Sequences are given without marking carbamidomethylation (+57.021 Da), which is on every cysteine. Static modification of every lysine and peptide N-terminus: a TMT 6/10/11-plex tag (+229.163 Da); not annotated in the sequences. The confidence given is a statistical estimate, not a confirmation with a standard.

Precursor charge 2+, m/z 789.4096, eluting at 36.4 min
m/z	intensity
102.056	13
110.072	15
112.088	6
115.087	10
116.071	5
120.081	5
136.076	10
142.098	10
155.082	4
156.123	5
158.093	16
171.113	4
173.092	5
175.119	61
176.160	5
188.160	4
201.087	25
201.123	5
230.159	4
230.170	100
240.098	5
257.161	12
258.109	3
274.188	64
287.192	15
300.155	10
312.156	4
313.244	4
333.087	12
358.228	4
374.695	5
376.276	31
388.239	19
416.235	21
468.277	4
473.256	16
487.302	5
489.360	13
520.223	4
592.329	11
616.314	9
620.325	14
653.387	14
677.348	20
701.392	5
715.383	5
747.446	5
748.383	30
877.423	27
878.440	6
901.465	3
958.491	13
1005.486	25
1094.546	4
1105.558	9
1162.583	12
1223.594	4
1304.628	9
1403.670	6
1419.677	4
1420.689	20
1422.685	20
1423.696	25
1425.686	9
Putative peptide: GEGFGAEQVAEVR - 0.99
Modified residues: only the fixed ones; Chemical formula: C65[13C]4H109N18[15N]O23; Explained intensity: 66%; Cleavages seen: 10 of 12; Observed mass: 1576.805 Da
Fragment ions:
- 102.056: immonium E
- 112.088: immonium R-NH3
- 120.081: immonium F
- 158.093: y1-NH3
- 171.113: internal-VA
- 173.092: internal-AE-CO
- 175.119: y1
- 201.087: internal-AE
- 230.170: whole tag
- 240.098: internal-EQ-H2O
- 257.161: y2-NH3
- 258.109: internal-EQ
- 274.188: y2
- 287.192: b1
- 300.155: internal-VAE
- 388.239: a2
- 416.235: b2
- 473.256: b3
- 592.329: a4
- 620.325: b4
- 677.348: b5
- 701.392: y6
- 748.383: b6
- 877.423: b7
- 901.465: y8
- 958.491: y9
- 1005.486: b8
- 1105.558: y10
- 1162.583: y11
- 1304.628: b11

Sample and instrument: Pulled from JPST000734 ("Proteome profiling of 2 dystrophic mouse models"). The origin of the sample is Mus musculus. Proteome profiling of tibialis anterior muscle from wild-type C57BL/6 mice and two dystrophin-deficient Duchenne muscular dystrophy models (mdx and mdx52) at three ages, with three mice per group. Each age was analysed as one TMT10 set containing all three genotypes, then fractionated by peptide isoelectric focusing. Conditions of this sample: strain: C57BL/6 background; material: tibialis anterior muscle; health: mixed: healthy and Duchenne muscular dystrophy models; time: 80 weeks of age; multiplexed genotypes: wild type, mdx, mdx52 (3 mice each); fraction: IEF fraction 29. Digestion enzyme: trypsin. The spectra come from Q Exactive, and fragmentation was by HCD.